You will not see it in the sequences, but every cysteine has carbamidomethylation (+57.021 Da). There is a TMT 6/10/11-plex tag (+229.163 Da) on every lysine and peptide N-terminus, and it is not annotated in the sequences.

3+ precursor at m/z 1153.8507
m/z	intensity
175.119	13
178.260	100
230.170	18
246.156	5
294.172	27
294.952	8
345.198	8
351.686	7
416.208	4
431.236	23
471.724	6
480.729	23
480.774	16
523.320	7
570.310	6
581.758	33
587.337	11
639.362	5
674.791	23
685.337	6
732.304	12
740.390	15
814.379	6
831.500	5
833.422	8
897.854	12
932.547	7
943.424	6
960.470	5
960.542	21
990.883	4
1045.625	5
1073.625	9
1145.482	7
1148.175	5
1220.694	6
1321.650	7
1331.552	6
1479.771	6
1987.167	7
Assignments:
175.119 y1 +R
246.156 y2 +A
431.236 y4 +GQ
587.337 y5 +R
294.172 y5++
351.686 y6++ +D
416.208 y7++ +E
480.729 y8++ +E
581.758 y10++ +SD
674.791 y12++ +AD
732.304 y13++ +D
897.854 y16++ +SED
990.883 y18++ +AD
345.198 b1 +D
831.500 b3 +KE
960.542 b4 +E
480.774 b4++
1073.625 b5 +I
1220.694 b6 +F
639.362 b7++ +G
1479.771 b9 +SD
740.390 b9++
833.422 b11++ +AD
570.310 y5-NH3
685.337 y6-NH3
814.379 y7-NH3
943.424 y8-NH3
471.724 y8-H2O++
1145.482 y10-NH3
1331.552 y12-NH3
932.547 a4
1045.625 a5
1148.175 parent-NH3+++
230.170 cleaved tag
Proposed peptide: DKEEIFGSDADSEDDADSDEEDRGQAR 0.99
Modified residues: only the fixed ones | Elemental formula: C133[13C]8H217N37[15N]2O62 | Mass error: +1.9 ppm | Share of listed intensity explained: 74% | Backbone bonds with an ion: 18 of 26 | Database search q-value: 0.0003

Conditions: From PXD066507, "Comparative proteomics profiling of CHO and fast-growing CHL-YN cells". Species: Cricetulus griseus. Conditions of this sample: tmt channels: CHO-K1-IgG cells, CHL-YN-IgG cells, lung tissue (triplicates); fraction: 23. Protease used: trypsin. The peptide ions were fragmented by HCD; the mass spectrometer was Orbitrap Fusion Lumos.